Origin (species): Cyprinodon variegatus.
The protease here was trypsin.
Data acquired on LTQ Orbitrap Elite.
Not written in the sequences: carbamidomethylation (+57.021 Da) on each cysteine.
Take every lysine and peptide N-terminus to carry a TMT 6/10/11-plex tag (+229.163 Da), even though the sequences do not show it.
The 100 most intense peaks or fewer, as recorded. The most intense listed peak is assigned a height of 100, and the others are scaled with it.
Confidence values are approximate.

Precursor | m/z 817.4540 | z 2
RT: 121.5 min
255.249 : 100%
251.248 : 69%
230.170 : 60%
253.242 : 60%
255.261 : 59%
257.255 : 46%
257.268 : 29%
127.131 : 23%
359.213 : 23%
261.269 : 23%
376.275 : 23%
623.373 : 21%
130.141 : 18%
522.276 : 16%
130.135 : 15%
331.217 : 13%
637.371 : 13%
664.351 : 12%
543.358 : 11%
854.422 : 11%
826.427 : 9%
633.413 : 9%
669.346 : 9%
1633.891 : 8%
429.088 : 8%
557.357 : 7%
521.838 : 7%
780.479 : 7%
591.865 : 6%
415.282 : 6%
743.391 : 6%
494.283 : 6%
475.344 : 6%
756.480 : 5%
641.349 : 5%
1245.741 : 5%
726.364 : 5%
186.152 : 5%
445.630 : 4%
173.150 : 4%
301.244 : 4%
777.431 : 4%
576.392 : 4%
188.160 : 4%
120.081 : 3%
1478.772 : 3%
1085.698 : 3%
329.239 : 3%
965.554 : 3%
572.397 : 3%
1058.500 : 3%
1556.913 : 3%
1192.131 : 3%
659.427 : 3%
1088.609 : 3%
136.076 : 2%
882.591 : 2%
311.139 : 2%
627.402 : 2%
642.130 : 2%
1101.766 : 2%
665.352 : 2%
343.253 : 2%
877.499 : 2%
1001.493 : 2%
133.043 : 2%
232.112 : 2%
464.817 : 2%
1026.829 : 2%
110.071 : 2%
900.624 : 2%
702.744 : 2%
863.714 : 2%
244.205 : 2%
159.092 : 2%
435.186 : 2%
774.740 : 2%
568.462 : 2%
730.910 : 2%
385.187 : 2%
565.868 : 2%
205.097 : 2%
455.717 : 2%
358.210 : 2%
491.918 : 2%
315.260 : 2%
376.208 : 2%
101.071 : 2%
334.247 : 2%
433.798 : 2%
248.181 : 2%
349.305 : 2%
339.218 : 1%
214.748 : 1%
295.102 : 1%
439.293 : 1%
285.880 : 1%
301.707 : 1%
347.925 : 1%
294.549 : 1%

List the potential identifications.
EYFGQFGTVK
Confidence in the match: 99%
Other candidates: nothing close

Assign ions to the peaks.
mz,ion
376.275,y1
475.344,y2
576.392,y3
633.413,y4
780.479,y5
965.554,y7
359.213,b1
522.276,b2
669.346,b3
726.364,b4
854.422,b5
1001.493,b6
331.217,a1
494.283,a2
641.349,a3
826.427,a5
1633.891,precursor
101.071,Q immonium
120.081,F immonium
136.076,Y immonium
230.170,tag ion
127.131,tag reporter
130.135,tag reporter
130.141,tag reporter

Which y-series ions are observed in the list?
y1, y2, y3, y4, y5 and y7.

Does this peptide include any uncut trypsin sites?
There are none.